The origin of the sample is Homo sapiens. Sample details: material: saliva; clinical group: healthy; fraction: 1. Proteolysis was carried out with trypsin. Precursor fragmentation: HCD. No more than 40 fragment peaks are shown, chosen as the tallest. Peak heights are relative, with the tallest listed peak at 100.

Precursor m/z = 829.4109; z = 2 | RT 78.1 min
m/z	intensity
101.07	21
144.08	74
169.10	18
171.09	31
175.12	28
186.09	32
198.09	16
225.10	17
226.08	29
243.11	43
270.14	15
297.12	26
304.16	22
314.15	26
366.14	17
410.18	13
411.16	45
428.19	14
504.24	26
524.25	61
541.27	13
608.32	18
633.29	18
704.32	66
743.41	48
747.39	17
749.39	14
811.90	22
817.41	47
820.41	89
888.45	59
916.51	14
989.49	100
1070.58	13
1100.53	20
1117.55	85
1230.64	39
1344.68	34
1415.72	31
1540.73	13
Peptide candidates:
1. QNANLQTAIAEAEQ[Deamidated]R (confidence 99%)
Molecular formula: C67H112N22O27
Calculated mass: 1656.8067 Da
Matched intensity: 75%
Bonds covered: 12 of 14
Source protein: Keratin, type II cytoskeletal 2 oral (KRT76, Q01546)
Observed mass: 1656.807 Da
Order not shown by the fragments: Q1-N2, A12-E13
Annotation: 101.07: a1+, 175.12: y1+, 186.09: int. NA, 225.10: b2-H2O+, 226.08: b2-NH3+, 243.11: b2+, 297.12: b3-NH3+, 304.16: y2+, 314.15: b3+, 410.18: b4-H2O+, 411.16: b4-NH3+, 428.19: b4+, 504.24: y4+, 524.25: b5-NH3+, 541.27: b5+, 633.29: y5+, 704.32: y6+, 817.41: y7+, 820.41: parent-H2O++, 888.45: y8+, 989.49: y9+, 1100.53: y10-NH3+, 1117.55: y10+, 1230.64: y11+, 1344.68: y12+, 1415.72: y13+